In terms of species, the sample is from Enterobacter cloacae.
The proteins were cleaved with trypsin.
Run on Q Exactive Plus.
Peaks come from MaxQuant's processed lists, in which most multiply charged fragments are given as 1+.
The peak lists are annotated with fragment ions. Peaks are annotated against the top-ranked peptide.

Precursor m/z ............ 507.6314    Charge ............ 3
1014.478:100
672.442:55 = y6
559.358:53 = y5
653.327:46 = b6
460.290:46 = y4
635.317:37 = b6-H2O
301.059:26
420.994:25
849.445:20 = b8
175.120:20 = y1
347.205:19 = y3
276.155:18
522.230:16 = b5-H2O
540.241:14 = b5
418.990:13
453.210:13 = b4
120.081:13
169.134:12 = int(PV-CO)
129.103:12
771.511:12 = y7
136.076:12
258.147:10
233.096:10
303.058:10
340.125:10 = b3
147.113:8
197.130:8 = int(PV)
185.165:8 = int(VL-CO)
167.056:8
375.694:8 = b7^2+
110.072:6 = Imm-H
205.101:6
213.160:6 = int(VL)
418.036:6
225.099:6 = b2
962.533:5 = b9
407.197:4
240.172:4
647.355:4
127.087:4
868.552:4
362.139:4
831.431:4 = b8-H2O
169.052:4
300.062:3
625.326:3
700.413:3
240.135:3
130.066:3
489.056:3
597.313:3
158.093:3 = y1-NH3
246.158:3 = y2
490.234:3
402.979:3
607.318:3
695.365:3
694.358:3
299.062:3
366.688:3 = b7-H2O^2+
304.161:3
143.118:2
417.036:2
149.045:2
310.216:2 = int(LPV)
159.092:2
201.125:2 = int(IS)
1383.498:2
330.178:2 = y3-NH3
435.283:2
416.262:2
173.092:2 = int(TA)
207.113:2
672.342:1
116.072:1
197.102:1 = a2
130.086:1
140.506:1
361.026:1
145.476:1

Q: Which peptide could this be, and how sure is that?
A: SHDISLPVLVLTAR
P(correct): 99%

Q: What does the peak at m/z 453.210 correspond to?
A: m/z: 453.210 | Ion: b4 | Description: the first 4 residues (SHDI), charge 1+

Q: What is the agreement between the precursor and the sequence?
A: Calculated m/z 507.6314 implies an error of +0.1 ppm.

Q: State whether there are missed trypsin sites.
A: The peptide contains none.